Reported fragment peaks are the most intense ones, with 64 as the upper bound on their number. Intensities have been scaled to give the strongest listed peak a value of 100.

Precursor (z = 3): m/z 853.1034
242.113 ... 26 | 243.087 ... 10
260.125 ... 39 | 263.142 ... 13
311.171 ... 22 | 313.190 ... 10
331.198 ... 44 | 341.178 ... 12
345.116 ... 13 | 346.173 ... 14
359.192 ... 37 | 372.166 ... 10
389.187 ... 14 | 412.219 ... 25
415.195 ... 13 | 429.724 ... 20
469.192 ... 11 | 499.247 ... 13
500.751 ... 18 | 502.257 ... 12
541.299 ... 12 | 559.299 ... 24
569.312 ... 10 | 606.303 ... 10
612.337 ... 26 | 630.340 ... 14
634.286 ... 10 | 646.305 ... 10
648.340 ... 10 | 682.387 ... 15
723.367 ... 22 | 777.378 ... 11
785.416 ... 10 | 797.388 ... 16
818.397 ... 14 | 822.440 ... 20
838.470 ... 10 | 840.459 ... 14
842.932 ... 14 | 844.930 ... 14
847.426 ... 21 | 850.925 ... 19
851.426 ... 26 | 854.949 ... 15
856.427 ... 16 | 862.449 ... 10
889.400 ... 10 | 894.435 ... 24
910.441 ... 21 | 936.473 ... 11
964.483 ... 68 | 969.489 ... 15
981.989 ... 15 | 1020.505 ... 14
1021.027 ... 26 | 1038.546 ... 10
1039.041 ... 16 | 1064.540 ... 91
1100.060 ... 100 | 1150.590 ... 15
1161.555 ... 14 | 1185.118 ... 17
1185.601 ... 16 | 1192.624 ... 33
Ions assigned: b3-H2O = 242.113, b3 = 260.125, a4 = 331.198, b4-H2O = 341.178, b4 = 359.192, M[Oxidation]IQ internal = 389.187, b5-H2O = 412.219, LWD internal = 415.195, b6-H2O = 499.247, b7-H2O = 612.337, b7 = 630.340, y6 = 682.387, y8-H2O = 822.440, y8 = 840.459, precursor-NH3³⁺ = 847.426, y15²⁺ = 862.449, y17²⁺ = 964.483, y9 = 969.489, y18²⁺ = 1021.027, y19²⁺ = 1064.540, y20²⁺ = 1100.060, y22²⁺ = 1185.118
Top hit: TSAVASLGM[Oxidation]IQLWDVETGLGHLDK, probability 0.90
Elemental formula: C112H181N29O37S
Error: -0.4 ppm
Share of listed intensity explained: 51%
Bonds covered: 10 of 23
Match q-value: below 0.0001
Observed mass: 2556.288 Da
Order not shown by the fragments: T1-S2, G8-M9, I10-V15, T17-G18, L19-K24

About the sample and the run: The sample was obtained from Arabidopsis thaliana. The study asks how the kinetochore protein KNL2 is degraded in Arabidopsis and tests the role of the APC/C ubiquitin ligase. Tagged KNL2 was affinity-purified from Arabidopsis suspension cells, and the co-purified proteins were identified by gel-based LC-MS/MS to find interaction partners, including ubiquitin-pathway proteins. The sample: extract: IgG bead affinity purification, in-gel tryptic digest. Protease: trypsin. These spectra were measured on maXis.